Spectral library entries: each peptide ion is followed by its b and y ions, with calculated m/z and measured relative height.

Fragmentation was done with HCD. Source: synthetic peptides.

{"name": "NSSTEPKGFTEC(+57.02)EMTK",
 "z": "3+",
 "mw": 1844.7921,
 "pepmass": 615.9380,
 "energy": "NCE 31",
 "ions": [[147.113, 20, "y1"], [202.082, 32, "b2"], [248.160, 14, "y2"], [379.201, 5, "y3"], [508.244, 3, "y4"], [664.305, 100, "y11++"], [668.274, 20, "y5"], [728.826, 9, "y12++"], [779.350, 36, "y13++"], [797.317, 8, "y6"], [822.866, 74, "y14++"], [866.382, 23, "y15++"], [898.365, 15, "y7"], [1045.433, 4, "y8"], [1102.454, 27, "y9"], [1327.602, 9, "y11"]]}

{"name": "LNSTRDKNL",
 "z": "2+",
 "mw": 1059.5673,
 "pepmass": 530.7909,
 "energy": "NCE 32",
 "ions": [[228.134, 50, "b2"], [465.244, 59, "b8++"], [474.249, 93, "y8++"], [687.342, 23, "b6"], [746.416, 19, "y6"], [815.437, 64, "b7"], [833.448, 100, "y7"], [929.480, 17, "b8"], [947.490, 92, "y8"]]}

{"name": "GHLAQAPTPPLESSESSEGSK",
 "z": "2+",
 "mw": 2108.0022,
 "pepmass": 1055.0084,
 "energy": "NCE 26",
 "ions": [[147.113, 2, "y1"], [195.088, 22, "b2"], [234.145, 2, "y2"], [291.166, 7, "y3"], [308.172, 33, "b3"], [379.209, 24, "b4"], [420.209, 3, "y4"], [507.267, 33, "b5"], [578.305, 100, "b6"], [594.273, 4, "y6"], [667.310, 3, "y13++"], [675.357, 3, "b7"], [723.316, 3, "y7"], [766.360, 2, "y15++"], [776.405, 21, "b8"], [801.892, 3, "b16++"], [810.348, 3, "y8"], [897.380, 10, "y9"], [957.968, 7, "y19++"], [981.956, 3, "b20++"], [1026.422, 5, "y10"], [1212.637, 3, "b12"], [1236.559, 4, "y12"], [1333.612, 49, "y13"], [1434.659, 2, "y14"], [1515.744, 2, "b15"], [1531.712, 87, "y15"], [1602.776, 25, "b16"], [1730.808, 5, "y17"], [1801.845, 11, "y18"], [1818.850, 3, "b18"], [1914.929, 3, "y19"]]}

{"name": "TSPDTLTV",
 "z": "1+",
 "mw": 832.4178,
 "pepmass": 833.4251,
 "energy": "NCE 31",
 "ions": [[189.087, 14, "b2"], [219.134, 37, "y2"], [286.140, 55, "b3"], [401.167, 25, "b4"], [433.266, 7, "y4"], [502.214, 29, "b5"], [615.298, 36, "b6"], [645.345, 100, "y6"], [716.346, 10, "b7"]]}

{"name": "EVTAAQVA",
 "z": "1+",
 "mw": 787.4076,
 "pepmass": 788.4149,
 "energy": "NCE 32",
 "ions": [[189.123, 8, "y2"], [229.118, 51, "b2"], [317.182, 12, "y3"], [330.166, 65, "b3"], [401.203, 67, "b4"], [472.240, 100, "b5"], [600.299, 67, "b6"], [699.367, 25, "b7"]]}

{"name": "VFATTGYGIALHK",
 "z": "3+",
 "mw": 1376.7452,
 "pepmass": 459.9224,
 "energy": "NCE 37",
 "ions": [[147.113, 19, "y1"], [247.144, 33, "b2"], [284.172, 100, "y2"], [318.181, 4, "b3"], [319.703, 1, "y6++"], [397.256, 29, "y3"], [401.235, 7, "y7++"], [429.745, 6, "y8++"], [468.293, 58, "y4"], [480.269, 6, "y9++"], [581.377, 13, "y5"], [638.398, 67, "y6"], [801.462, 23, "y7"], [858.483, 48, "y8"], [959.531, 28, "y9"], [1060.579, 9, "y10"], [1131.616, 2, "y11"]]}

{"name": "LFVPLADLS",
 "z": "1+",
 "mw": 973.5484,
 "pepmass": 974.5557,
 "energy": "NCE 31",
 "ions": [[219.134, 5, "y2"], [261.160, 45, "b2"], [360.228, 7, "b3"], [405.198, 5, "y4"], [457.281, 7, "b4"], [518.282, 3, "y5"], [570.365, 3, "b5"], [615.335, 100, "y6"], [641.402, 4, "b6"], [714.403, 11, "y7"], [756.429, 4, "b7"], [869.513, 2, "b8"]]}

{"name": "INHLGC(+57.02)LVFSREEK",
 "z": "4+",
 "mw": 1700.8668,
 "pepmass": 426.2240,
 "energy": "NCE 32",
 "ions": [[147.113, 14, "y1"], [268.153, 2, "b5++"], [276.155, 12, "y2"], [324.669, 5, "y5++"], [348.168, 11, "b6++"], [365.193, 35, "b3"], [398.203, 45, "y6++"], [405.198, 5, "y3"], [447.738, 27, "y7++"], [478.277, 6, "b4"], [492.254, 10, "y12+++"], [504.280, 9, "y8++"], [519.261, 6, "b13+++"], [530.268, 5, "y13+++"], [535.299, 10, "b5"], [561.299, 5, "y4"], [612.806, 12, "y10++"], [648.331, 44, "y5"], [669.348, 10, "y11++"], [695.329, 35, "b6"], [778.388, 12, "b13++"], [795.400, 100, "y6"], [808.413, 4, "b7"], [894.468, 25, "y7"], [1007.552, 6, "y8"]]}

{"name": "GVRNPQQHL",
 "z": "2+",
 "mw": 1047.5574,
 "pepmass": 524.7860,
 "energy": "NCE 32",
 "ions": [[157.097, 4, "b2"], [269.161, 64, "y2"], [313.198, 11, "b3"], [326.680, 13, "b6++"], [390.709, 8, "b7++"], [427.241, 15, "b4"], [459.239, 44, "b8++"], [525.278, 89, "y4"], [622.331, 9, "y5"], [652.353, 44, "b6"], [736.374, 5, "y6"], [780.411, 100, "b7"], [917.470, 9, "b8"]]}

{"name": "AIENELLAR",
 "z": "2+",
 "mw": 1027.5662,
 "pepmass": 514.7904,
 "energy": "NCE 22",
 "ions": [[175.119, 7, "y1"], [185.128, 57, "b2"], [246.156, 21, "y2"], [314.171, 10, "b3"], [359.240, 20, "y3"], [422.730, 18, "y7++"], [428.214, 4, "b4"], [472.324, 22, "y4"], [479.272, 9, "y8++"], [557.257, 8, "b5"], [601.367, 11, "y5"], [670.341, 4, "b6"], [715.410, 38, "y6"], [783.425, 2, "b7"], [844.452, 100, "y7"], [854.462, 1, "b8"]]}

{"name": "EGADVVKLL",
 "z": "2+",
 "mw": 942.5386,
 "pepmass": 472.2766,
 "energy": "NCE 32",
 "ions": [[132.102, 61, "y1"], [187.071, 45, "b2"], [245.186, 38, "y2"], [258.108, 5, "b3"], [286.213, 3, "y5++"], [373.135, 12, "b4"], [373.281, 100, "y3"], [406.729, 3, "b8++"], [472.204, 12, "b5"], [472.349, 77, "y4"], [571.272, 5, "b6"], [571.418, 22, "y5"], [686.445, 23, "y6"], [699.367, 3, "b7"], [757.482, 7, "y7"], [812.451, 18, "b8"], [814.503, 7, "y8"]]}